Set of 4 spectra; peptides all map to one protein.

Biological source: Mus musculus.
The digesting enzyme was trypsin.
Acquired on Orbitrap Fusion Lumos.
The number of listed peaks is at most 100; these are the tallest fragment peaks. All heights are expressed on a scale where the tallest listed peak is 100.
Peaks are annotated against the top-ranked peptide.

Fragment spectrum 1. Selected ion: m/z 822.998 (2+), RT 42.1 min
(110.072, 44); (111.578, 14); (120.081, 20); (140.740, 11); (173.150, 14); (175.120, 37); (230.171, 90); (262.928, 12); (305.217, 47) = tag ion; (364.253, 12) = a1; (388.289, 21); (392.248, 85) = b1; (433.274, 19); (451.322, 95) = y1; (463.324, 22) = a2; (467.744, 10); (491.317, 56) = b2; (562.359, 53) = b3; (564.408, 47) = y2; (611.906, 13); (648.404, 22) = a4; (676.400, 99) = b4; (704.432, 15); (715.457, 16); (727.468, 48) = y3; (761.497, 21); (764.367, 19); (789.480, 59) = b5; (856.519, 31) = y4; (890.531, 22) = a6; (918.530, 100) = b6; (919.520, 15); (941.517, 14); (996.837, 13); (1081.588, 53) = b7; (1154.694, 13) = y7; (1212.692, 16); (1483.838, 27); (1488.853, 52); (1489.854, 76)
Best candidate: [TMTpro]-SVANLEYLK[TMTpro] [very high]

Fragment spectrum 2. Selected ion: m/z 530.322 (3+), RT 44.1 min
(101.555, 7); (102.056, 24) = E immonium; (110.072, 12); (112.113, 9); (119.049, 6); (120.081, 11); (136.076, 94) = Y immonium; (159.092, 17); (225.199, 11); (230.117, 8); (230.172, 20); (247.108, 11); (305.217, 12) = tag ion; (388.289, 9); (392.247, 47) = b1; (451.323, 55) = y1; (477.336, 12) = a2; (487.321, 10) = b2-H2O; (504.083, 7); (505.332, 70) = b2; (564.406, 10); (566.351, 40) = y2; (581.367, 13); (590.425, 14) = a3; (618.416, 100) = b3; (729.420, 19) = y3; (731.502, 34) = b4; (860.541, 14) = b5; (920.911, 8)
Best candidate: [TMTpro]-SLLLEYDK[TMTpro] [very high]

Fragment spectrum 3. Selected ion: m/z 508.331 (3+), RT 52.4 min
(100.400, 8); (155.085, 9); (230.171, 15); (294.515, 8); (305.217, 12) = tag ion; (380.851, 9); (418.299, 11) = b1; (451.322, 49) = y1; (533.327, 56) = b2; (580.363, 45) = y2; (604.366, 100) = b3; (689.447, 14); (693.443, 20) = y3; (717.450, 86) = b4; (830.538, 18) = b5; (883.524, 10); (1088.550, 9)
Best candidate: [TMTpro]-LDALLLEK[TMTpro] [very high]

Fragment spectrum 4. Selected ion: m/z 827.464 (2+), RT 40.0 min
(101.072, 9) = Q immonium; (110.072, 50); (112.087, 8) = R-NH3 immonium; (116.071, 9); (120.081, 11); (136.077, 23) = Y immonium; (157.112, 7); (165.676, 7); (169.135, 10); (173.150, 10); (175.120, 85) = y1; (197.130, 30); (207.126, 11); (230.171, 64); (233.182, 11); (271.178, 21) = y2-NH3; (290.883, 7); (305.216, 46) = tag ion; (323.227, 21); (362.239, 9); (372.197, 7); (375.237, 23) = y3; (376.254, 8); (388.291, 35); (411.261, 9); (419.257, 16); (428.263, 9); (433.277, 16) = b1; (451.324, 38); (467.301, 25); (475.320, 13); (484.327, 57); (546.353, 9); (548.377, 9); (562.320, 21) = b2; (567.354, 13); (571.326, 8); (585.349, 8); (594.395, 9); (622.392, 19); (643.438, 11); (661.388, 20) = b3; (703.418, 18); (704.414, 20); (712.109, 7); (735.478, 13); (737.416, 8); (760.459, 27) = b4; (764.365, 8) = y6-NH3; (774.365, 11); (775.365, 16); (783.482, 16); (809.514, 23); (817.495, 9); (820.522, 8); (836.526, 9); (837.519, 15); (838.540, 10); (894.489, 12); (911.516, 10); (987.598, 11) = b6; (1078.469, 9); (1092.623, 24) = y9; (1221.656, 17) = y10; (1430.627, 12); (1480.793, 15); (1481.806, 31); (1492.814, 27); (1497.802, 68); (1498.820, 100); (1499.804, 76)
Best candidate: [TMTpro]-QEVVLNYESLR [very high]

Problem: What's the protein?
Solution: GRIP and coiled-coil domain-containing protein 2 (Gcc2, Q8CHG3).